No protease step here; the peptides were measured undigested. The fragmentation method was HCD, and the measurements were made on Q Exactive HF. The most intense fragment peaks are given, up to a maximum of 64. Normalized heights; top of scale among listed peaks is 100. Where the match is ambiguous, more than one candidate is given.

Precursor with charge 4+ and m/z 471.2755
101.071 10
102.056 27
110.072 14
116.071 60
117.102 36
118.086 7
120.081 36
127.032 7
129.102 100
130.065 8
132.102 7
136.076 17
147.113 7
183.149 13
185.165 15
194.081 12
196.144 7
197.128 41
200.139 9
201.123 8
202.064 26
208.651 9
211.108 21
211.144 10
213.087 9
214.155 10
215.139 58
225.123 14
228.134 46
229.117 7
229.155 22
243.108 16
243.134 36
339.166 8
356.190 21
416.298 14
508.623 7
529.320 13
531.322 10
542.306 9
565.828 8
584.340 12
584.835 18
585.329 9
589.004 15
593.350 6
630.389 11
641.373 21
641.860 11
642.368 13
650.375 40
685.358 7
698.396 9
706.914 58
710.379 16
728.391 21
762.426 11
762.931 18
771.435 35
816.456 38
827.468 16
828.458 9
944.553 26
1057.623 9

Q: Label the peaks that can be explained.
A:
132.10,y1
416.30,y3
208.65,y3++
531.32,y4
630.39,y5
816.46,y7
944.55,y8
1057.62,y9
529.32,y9++
593.35,y10++
650.38,y11++
706.91,y12++
771.44,y13++
228.13,b2
584.84,y10-NH3++
641.37,y11-H2O++
641.86,y11-NH3++
698.40,y12-NH3++
762.43,y13-H2O++
762.93,y13-NH3++
211.11,b2-NH3
200.14,a2
356.19,internal LNQ
101.07,immonium Q
102.06,immonium E

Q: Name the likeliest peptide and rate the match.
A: VQLELNQIKGEVDRKL
Match probability: 0.99

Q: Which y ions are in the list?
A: y1, y3, y4, y5, y7, y8, y9, y10, y11, y12 and y13.

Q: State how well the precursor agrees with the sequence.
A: The calculated m/z equals 471.2744; accordingly, the error equals +2.4 ppm.

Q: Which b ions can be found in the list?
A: b2.

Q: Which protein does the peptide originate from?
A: Fast skeletal muscle myosin heavy chain isoform 2 (G0YU49), residues 1564 to 1579 (other genes whose proteins hold it: 3).